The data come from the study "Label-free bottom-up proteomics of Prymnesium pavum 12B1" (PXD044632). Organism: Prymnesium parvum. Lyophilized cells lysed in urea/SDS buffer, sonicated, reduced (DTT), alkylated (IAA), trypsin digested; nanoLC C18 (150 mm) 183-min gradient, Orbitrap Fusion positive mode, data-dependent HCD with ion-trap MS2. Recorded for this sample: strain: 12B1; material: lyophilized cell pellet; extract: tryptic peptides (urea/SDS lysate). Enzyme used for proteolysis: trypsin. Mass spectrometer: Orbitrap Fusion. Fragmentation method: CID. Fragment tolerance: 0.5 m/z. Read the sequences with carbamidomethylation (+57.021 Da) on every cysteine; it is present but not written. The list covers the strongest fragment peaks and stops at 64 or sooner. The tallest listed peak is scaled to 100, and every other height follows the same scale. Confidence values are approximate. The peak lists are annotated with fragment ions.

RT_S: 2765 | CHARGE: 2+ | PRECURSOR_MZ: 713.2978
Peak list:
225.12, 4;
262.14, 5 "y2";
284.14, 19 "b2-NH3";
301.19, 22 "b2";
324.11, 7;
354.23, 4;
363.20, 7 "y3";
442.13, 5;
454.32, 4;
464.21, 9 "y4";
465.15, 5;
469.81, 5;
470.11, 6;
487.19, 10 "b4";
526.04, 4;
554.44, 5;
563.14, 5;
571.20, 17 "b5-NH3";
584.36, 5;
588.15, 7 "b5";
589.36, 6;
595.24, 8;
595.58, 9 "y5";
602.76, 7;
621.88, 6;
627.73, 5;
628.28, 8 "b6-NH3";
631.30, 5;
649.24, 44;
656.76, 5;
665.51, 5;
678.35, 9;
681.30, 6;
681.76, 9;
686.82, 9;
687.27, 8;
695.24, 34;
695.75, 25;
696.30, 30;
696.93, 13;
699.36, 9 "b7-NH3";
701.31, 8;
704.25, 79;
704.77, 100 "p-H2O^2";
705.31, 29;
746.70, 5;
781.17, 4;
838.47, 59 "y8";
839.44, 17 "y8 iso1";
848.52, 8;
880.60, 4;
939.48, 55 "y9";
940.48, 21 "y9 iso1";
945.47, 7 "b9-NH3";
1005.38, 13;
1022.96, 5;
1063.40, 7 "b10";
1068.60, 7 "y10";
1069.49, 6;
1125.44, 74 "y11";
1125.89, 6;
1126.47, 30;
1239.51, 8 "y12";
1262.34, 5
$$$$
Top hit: WNGETGADMTTDK, very strong, 99%
Precursor error: -4.7 ppm
Matched intensity: 49%
Protein match: Palmitoyl-protein thioesterase 1 (AB1Y20_023224, A0AB34JGC8)
Species: Prymnesium parvum
Neutral mass: 1424.581 Da
Residues whose order the peaks leave open: G6-D8, D12-K13